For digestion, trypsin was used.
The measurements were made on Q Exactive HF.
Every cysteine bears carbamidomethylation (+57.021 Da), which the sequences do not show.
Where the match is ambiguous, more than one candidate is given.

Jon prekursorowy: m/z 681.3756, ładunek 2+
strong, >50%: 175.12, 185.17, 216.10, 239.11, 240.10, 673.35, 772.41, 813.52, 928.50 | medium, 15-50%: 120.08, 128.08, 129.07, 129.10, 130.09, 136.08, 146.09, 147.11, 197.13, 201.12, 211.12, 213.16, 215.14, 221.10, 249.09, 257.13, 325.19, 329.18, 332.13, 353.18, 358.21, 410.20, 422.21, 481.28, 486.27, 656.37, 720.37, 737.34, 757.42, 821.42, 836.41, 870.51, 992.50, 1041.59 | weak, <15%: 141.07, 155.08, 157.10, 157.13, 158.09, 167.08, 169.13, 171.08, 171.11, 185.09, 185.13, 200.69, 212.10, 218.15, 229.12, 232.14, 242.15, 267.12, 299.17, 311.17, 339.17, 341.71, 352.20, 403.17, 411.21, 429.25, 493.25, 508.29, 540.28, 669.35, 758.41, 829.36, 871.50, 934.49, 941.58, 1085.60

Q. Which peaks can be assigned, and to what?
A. 129.10 is y1-H2O; 130.09 is y1-NH3; 147.11 is y1; 185.17 is a2; 201.12 is y2-NH3; 213.16 is b2; 218.15 is y2; 358.21 is y4-CH4SO; 411.21 is y9++; 422.21 is y4; 493.25 is y5; 656.37 is y8-CH4SO; 720.37 is y8; 757.42 is y9-CH4SO; 821.42 is y9; 870.51 is y10-CH4SO; 934.49 is y10; 1085.60 is y12-CH4SO

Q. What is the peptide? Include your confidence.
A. VISQLTGGLAGM(+15.99)AK
Posterior probability: 0.99

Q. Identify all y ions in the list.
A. y1, y2, y4, y5, y8, y9 and y10.

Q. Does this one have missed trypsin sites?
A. It has none.